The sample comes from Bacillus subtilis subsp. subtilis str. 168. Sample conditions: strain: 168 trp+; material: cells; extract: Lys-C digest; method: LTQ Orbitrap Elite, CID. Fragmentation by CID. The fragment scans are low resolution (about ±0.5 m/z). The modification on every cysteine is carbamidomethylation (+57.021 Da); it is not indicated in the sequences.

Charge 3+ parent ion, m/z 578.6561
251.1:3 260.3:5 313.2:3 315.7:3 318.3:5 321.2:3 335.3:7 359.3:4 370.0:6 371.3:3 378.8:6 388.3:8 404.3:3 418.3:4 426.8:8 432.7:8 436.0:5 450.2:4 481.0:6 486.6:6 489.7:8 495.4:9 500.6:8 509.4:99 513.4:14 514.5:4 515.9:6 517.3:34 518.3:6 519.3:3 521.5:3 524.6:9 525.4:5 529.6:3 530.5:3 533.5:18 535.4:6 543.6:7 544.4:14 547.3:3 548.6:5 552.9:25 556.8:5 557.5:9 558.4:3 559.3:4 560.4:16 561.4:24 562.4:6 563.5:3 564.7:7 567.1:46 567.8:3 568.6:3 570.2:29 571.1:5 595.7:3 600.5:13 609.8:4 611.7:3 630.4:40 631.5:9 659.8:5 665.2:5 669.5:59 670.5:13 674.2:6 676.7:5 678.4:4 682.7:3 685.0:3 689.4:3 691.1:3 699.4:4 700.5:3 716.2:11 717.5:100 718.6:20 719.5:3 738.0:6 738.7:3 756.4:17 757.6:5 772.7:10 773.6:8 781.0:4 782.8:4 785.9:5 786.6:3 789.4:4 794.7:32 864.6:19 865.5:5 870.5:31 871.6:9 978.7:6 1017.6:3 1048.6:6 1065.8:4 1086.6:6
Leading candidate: [Carbamyl]-IRSIGVSNFSLEQLK [moderate, 80%]
Measured neutral mass: 1732.946 Da
Annotated peaks: 260.3 y2+ | 388.3 y3+ | 517.3 y4+ | 630.4 y5+ | 717.5 y6+ | 864.6 y7+ | 432.7 y7++ | 533.5 y9++ | 313.2 b2+ | 513.4 b4+ | 669.5 b6+ | 756.4 b7+ | 378.8 b7++ | 870.5 b8+ | 1017.6 b9+ | 509.4 b9++ | 552.9 b10++ | 794.7 b14++ | 699.4 y6-H2O+ | 495.4 b4-H2O+ | 600.5 b11-H2O++ | 514.5 b4+ 13C | 518.3 y4+ 13C | 631.5 y5+ 13C | 670.5 b6+ 13C | 718.6 y6+ 13C | 865.5 y7+ 13C | 871.6 b8+ 13C